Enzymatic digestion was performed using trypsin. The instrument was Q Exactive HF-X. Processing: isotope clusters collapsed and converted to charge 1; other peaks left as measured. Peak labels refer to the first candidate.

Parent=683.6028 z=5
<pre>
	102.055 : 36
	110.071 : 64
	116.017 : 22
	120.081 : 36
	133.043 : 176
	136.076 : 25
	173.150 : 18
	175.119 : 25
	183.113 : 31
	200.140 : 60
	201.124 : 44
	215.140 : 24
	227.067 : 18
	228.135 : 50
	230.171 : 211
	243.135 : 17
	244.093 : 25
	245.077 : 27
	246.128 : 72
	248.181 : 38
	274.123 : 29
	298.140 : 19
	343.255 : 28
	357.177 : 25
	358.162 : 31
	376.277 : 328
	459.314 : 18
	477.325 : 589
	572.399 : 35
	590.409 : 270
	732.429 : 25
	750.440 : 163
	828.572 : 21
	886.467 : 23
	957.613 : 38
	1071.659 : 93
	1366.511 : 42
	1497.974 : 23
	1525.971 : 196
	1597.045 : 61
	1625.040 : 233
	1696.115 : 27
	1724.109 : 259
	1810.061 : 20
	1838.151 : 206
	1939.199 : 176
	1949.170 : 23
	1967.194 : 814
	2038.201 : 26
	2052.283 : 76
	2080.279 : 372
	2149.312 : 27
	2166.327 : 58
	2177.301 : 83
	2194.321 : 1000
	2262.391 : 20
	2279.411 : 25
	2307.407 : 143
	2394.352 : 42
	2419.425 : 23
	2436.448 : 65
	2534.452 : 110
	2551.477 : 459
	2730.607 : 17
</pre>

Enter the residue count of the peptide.
Peptide length = 21 residues.

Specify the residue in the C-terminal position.
Lysine (K)

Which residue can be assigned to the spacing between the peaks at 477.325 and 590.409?
The gap equals 113.084 and corresponds to leucine or isoleucine (L/I), which has a residue mass of 113.084.

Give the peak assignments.
y1 376.277; y2 477.325; y3 590.409; y4 750.440; b1 343.255; b3 828.572; b4 957.613; b5 1071.659; b7 1525.971; b8 1625.040; b9 1724.109; b10 1838.151; b11 1967.194; b12 2080.279; b13 2194.321; b14 2307.407; b15 2436.448; b16 2551.477; y2-H2O 459.314; y3-H2O 572.399; y4-H2O 732.429; b11-H2O 1949.170; b13-NH3 2177.301; b15-NH3 2419.425; b16-NH3 2534.452; a7 1497.974; a8 1597.045; a9 1696.115; a11 1939.199; a12 2052.283; a13 2166.327; a14 2279.411; int. IN-CO 200.140; int. LT 215.140; int. ED-H2O 227.067; int. IN 228.135; int. EI 243.135; int. EN 244.093; int. ED 245.077; int. LC[Carbamidomethyl]-CO 246.128; int. LC[Carbamidomethyl] 274.123; int. NEI 357.177; int. IED 358.162; E immonium 102.055; C(cam) immonium 133.043; intact tag 230.171

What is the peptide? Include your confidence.
[TMT6plex]-IQK[TMT6plex]ENPK[TMT6plex]VVNEINIEDLC[Carbamidomethyl]LTK[TMT6plex], probability 99%

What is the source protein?
CDGSH iron-sulfur domain-containing protein 2 (CISD2, Q8N5K1), residues 75 to 95.

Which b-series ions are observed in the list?
b1, b3, b4, b5, b7, b8, b9, b10, b11, b12, b13, b14, b15 and b16.